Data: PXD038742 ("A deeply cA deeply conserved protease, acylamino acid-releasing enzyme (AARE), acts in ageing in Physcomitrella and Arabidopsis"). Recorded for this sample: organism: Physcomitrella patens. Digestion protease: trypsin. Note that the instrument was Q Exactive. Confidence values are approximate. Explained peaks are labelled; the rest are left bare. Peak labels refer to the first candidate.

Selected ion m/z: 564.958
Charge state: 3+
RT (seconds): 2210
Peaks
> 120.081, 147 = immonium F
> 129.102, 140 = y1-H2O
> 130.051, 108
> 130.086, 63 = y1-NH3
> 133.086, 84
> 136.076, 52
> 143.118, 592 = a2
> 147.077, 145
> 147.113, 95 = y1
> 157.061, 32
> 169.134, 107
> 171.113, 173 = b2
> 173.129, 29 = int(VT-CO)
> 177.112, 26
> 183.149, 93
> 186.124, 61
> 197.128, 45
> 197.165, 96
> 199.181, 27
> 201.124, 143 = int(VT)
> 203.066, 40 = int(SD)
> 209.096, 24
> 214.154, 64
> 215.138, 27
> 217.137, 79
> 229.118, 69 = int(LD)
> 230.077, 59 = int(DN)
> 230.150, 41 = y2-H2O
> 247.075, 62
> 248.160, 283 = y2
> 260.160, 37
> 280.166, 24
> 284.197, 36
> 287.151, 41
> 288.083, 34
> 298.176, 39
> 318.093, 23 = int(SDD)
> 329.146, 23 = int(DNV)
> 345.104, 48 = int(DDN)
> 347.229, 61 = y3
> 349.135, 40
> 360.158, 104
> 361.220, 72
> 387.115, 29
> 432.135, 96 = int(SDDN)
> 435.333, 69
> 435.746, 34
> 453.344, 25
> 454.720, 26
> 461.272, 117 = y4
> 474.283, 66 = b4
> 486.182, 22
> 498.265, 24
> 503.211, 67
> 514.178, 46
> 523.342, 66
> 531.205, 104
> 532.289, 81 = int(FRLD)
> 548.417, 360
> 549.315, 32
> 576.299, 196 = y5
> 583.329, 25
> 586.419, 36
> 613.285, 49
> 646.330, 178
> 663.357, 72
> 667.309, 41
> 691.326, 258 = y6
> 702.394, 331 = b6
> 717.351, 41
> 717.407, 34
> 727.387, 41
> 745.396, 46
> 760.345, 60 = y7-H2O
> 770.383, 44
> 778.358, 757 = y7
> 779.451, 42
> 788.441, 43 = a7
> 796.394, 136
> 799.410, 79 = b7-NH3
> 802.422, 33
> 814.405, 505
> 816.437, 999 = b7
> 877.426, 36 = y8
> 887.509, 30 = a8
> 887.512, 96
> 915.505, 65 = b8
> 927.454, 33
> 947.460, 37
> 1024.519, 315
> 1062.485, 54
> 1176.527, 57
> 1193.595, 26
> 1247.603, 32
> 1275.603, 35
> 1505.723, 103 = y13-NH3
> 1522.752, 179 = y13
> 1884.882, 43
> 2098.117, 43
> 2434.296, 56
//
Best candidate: GIFRLDNVSDDNVTK
Conf.: very high, 99%
PTMs: none; Elemental formula: C72H117N21O26; Backbone bonds with an ion: 11 of 14; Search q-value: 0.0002; Observed mass: 1691.852 Da; Order not fixed by the main ion series: G1-I2, F3-R4, L5-D6